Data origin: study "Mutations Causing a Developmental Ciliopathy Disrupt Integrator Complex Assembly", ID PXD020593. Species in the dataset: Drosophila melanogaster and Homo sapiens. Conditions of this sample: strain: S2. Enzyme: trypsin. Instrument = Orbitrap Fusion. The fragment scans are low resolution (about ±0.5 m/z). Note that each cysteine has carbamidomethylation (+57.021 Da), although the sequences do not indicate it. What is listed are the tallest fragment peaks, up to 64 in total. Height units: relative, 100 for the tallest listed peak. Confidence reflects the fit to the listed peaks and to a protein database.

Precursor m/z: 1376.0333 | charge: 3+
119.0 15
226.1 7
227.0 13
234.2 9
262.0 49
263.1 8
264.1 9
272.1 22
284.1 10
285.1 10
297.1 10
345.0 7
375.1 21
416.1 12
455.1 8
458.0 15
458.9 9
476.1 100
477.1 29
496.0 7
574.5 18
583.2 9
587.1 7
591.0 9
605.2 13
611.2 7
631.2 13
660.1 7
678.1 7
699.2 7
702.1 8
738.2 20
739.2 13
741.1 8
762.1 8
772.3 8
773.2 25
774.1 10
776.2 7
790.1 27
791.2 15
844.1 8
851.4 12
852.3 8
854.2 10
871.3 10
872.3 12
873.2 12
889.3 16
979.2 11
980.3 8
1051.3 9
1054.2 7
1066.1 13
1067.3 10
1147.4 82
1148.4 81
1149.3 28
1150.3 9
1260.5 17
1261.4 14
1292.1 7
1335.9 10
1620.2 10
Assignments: [(272.1, "y2"), (591.0, "y5"), (738.2, "y6"), (851.4, "y7"), (1147.4, "y10"), (1260.5, "y11"), (1292.1, "y23++"), (1335.9, "y24++"), (262.0, "b2"), (375.1, "b3"), (605.2, "b5"), (790.1, "b7"), (889.3, "b8"), (587.1, "b5-H2O"), (702.1, "b6-NH3"), (773.2, "b7-NH3"), (871.3, "b8-H2O"), (872.3, "b8-NH3"), (458.0, "b4-H2O or y4-H2O"), (476.1, "y4 or b4"), (772.3, "b7-H2O or b13++"), (774.1, "b7-NH3 isotope"), (791.2, "b7 isotope"), (852.3, "y7 isotope"), (1261.4, "y11 isotope")]
Best candidate: TCITENAVYQYLSPELDKLQLESGILPAQIFDGFPR (0.90)
Elemental formula: C187H289N45O58S | Monoisotopic mass: 4125.0769 Da | Precursor error: +0.3 ppm | Observed mass: 4125.078 Da | Order not shown by the fragments: T1-C2, T4-E5, N6-A7, Y9-L12, P14-I25, P27-Q29, D32-F34, P35-R36